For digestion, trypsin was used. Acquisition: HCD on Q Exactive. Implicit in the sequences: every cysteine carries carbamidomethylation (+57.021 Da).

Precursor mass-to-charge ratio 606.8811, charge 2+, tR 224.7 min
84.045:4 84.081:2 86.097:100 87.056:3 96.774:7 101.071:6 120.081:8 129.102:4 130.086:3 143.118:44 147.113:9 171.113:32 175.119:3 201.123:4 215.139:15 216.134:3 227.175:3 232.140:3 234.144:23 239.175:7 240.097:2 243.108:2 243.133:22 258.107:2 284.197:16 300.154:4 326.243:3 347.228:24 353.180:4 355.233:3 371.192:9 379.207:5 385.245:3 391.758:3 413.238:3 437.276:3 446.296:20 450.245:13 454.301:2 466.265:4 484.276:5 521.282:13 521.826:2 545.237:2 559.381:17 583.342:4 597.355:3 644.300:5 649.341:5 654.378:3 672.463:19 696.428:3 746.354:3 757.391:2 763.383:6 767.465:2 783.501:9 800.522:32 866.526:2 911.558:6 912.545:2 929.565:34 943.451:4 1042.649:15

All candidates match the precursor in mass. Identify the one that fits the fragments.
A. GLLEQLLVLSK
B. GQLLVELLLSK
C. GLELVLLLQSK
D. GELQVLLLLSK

The peptide is GLLEQLLVLSK (A).

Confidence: very strong
Fragment annotation: y1 +K = 147.113 | y2 +S = 234.144 | y3 +L = 347.228 | y4 +V = 446.296 | y5 +L = 559.381 | y6 +L = 672.463 | y7 +Q = 800.522 | y8 +E = 929.565 | y9 +L = 1042.649 | y9^2+ = 521.826 | b2 +GL = 171.113 | b3 +L = 284.197 | b4 +E = 413.238 | b6 +QL = 654.378 | b7 +L = 767.465 | b8 +V = 866.526 | y1-H2O = 129.102 | y1-NH3 = 130.086 | y2-H2O = 216.134 | y7-NH3 = 783.501 | y7-H2O^2+ = 391.758 | y8-H2O = 911.558 | y8-NH3 = 912.545 | a2 = 143.118 | a4 = 385.245 | internal LS = 201.123 | internal LE-CO = 215.139 | internal LL = 227.175 | internal EQ-H2O = 240.097 | internal LE = 243.133 | internal EQ = 258.107 | internal LLV = 326.243 | internal LEQ-H2O = 353.180 | internal QLL = 355.233 | internal LEQ = 371.192 | internal QLLV = 454.301 | internal LLEQ = 484.276 | imm. E-H2O = 84.045 | imm. K-NH3 = 84.081 | imm. L/I = 86.097 | imm. Q = 101.071
Likely also present: LGVDCVIADINQAAFGR, 3+, precursor 606.98. Ions: y1 = 175.119 | y2 = 232.140 | y3 = 379.207 | y4 = 450.245 | y5 = 521.282 | b5 = 545.237 | y6 = 649.341 | b7 = 757.391 | y7 = 763.383 | b9 = 943.451